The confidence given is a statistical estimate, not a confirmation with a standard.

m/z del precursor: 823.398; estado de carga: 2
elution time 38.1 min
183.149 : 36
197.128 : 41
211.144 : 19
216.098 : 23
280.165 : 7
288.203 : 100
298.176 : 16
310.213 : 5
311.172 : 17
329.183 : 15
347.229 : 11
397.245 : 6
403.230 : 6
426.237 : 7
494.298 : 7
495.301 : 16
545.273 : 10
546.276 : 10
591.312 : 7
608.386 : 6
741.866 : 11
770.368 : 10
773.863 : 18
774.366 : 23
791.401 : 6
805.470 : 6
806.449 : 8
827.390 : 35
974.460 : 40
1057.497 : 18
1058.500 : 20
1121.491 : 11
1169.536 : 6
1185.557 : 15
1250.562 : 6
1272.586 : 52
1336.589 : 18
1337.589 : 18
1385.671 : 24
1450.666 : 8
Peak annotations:
* 197.128 = b2
* 280.165 = internal-PLS-H2O
* 288.203 = y2
* 298.176 = internal-PLS
* 310.213 = b3
* 311.172 = internal-LSQ-H2O
* 329.183 = internal-LSQ
* 397.245 = b4
* 403.230 = y3
* 426.237 = internal-PLSQ
* 591.312 = y5
* 773.863 = y13^2
* 774.366 = y13^2 iso1
* 1121.491 = y9
* 1336.589 = y11
* 1337.589 = y11 iso1
Top candidate: VPLSQM(diox)FGYSTDLR (probable)
Modifications: dioxidation on M6 | Calculated mass: 1644.7818 Da | Matched intensity: 44% | Bond coverage: 8 of 13 | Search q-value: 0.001 | Species: Chlorobaculum tepidum

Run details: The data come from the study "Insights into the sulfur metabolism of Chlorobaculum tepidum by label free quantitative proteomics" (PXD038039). The sample was taken from Chlorobaculum tepidum TLS. The sample: material: extracellular sulfur globules; time: 20 hours post incubation. The digesting enzyme was trypsin. Fragmented by HCD.